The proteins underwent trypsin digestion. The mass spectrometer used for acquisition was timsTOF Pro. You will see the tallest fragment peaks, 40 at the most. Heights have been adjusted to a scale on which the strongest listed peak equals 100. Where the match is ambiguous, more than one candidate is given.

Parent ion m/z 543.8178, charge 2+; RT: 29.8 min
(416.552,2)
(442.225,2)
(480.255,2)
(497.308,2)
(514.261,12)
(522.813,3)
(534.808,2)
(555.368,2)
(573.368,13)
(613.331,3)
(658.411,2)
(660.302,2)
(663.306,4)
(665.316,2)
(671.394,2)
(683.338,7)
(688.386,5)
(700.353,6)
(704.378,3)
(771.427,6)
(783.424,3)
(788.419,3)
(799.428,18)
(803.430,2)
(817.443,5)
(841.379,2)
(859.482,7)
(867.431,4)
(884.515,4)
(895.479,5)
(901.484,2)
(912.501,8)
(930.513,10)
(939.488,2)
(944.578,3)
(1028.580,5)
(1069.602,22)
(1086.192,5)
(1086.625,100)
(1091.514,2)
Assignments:
y5+ 573.368
y6+ +D 688.386
y7+ +E 817.443
y8+ +I 930.513
b4+ 514.261
b5+ +V 613.331
b6+ +S 700.353
b7+ +V 799.428
b8+ +L 912.501
y5-H2O+ 555.368
b6-NH3+ 683.338
b8-NH3+ 895.479
a7+ 771.427
a8+ 884.515
precursor-H2O++ 534.808
precursor+ 1086.625
Assignment: RIEDVSVLR
Confidence: 0.99
Modifications: none | Chemical formula: C46H83N15O15 | Calculated monoisotopic mass: 1085.6193 Da | Error: +1.6 ppm | Cleavages seen: 8 of 8 | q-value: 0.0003 | Precursor neutral mass: 1085.621 Da | Order taken from the database: none